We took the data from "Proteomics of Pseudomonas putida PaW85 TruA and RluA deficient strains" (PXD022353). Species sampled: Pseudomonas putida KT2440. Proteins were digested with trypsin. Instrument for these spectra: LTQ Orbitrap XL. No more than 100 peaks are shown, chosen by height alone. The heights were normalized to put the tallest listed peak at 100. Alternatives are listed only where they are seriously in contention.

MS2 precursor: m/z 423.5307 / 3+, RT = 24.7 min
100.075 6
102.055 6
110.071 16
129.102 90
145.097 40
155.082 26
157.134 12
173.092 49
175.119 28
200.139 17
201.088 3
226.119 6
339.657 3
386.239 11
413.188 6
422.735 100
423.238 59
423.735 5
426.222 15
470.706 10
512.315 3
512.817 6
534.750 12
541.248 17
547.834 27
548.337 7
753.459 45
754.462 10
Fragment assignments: 175.119 y1 | 426.222 y4 | 541.248 y5 | 339.657 y6++ | 413.188 y7++ | 470.706 y8++ | 534.750 y9++ | 201.088 b2 | 173.092 a2 | 102.055 Imm-E | 110.071 Imm-H
Ranked matches:
* AEKDFHDGGHR, probability 99%
Theoretical neutral mass: 1267.5694 Da; Mass error: +0.7 ppm; Share of listed intensity explained: 26%; Bond coverage: 7 of 10; From protein: Co-chaperone DjlA N-terminal domain-containing protein (PP_1548, Q88MM3); Position in protein: 75-85; Order not fixed by the main ion series: A1-E2, G8-H10